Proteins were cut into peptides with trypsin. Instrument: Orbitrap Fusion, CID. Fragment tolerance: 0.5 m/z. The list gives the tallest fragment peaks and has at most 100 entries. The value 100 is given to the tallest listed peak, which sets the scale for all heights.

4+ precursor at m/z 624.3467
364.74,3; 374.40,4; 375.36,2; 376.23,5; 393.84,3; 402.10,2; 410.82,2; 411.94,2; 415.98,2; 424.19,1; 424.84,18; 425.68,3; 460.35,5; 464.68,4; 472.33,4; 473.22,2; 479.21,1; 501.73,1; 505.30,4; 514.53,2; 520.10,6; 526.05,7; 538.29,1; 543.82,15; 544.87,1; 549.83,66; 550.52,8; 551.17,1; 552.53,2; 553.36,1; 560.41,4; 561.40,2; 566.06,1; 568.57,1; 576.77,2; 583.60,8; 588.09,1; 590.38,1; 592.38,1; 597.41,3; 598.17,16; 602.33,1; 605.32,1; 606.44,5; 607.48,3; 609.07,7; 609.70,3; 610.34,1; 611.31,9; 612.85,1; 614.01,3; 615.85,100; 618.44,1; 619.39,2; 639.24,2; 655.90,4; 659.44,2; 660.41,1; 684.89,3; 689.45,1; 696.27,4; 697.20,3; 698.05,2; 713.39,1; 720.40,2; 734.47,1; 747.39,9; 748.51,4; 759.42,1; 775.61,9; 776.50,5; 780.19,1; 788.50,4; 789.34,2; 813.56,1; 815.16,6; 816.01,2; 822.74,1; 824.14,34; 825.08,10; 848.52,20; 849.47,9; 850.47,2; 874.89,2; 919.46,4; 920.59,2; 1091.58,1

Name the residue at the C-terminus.
That is lysine (K).

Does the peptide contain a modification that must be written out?
Yes. Present: a TMT 6/10/11-plex tag on the N-terminus, a TMT 6/10/11-plex tag on K10 and a TMT 6/10/11-plex tag on K16.

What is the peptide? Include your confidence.
[TMT6plex]-ELFQTPGTDK[TMT6plex]PTTDEK[TMT6plex] [0.99]

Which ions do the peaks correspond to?
y11^3 (549.83), y11^2 (824.14), b5 (848.52), b5^2 (424.84), b4 (747.39), b5+i (849.47), y10^2 (775.61), y1 (376.23), b4+i (748.51), y6 (919.46), y2 (505.30), b10^2 (788.50), b2 (472.33), y6+i (920.59)

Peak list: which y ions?
y1, y2, y6, y10 and y11.

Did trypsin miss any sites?
No.